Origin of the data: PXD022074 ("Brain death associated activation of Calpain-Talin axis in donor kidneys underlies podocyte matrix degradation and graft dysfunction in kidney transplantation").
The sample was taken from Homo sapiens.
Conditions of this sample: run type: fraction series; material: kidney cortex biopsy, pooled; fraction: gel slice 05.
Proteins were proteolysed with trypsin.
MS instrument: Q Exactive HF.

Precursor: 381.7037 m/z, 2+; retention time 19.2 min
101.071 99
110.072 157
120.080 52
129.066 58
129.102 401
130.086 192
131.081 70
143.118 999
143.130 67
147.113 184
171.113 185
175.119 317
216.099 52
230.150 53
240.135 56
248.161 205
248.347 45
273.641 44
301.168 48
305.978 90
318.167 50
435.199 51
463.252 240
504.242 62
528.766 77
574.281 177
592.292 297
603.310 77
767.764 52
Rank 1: GLESQTK - 95%
Formula: C31H55N9O13
Intensity explained: 69%
Bond coverage: 4 of 6
Fragment annotation: 101.071 is immonium Q | 129.102 is y1-H2O | 130.086 is y1-NH3 | 143.118 is a2 | 147.113 is y1 | 171.113 is b2 | 216.099 is internal SQ | 230.150 is y2-H2O | 248.161 is y2 | 463.252 is y4 | 574.281 is y5-H2O | 592.292 is y5